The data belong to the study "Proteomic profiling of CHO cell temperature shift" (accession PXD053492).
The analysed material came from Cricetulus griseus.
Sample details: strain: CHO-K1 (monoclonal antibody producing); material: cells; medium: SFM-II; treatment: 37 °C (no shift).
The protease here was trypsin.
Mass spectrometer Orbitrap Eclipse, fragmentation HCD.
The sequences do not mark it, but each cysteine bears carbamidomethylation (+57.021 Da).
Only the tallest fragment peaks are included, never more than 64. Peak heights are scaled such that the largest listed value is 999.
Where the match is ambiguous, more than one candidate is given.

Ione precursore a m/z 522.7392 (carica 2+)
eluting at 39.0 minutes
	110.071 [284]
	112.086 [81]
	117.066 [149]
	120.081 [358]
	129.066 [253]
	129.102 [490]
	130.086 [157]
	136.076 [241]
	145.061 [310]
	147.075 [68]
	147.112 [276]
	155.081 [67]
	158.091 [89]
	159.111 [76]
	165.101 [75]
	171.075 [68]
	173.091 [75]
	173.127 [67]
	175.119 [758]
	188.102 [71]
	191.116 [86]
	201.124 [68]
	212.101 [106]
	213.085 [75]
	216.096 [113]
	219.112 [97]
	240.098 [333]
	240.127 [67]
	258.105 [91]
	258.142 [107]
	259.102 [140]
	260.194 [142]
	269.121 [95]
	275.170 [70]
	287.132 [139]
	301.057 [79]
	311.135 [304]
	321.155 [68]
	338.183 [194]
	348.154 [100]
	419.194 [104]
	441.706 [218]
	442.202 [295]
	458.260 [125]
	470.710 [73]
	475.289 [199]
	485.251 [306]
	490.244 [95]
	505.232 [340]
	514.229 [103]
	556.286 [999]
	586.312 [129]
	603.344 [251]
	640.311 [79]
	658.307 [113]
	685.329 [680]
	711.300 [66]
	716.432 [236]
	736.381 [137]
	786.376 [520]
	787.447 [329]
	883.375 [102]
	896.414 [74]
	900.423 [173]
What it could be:
  SGNTEAFYR: 99%
Modified residues: none | Bond coverage: 7 of 8 | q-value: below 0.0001 | Residues whose order the peaks leave open: S1-G2
Ions assigned: 112.086 is immonium R-NH3; 117.066 is a2; 120.081 is immonium F; 136.076 is immonium Y; 145.061 is b2; 158.091 is y1-NH3; 175.119 is y1; 188.102 is int(NT-CO); 191.116 is int(AF-CO); 216.096 is int(NT); 219.112 is int(AF); 259.102 is b3; 321.155 is y2-NH3; 338.183 is y2; 348.154 is int(EAF); 441.706 is y7-H2O++; 442.202 is y7-NH3++; 470.710 is y8-NH3++; 485.251 is y3; 514.229 is precursor-NH3++; 556.286 is y4; 685.329 is y5; 786.376 is y6; 900.423 is y7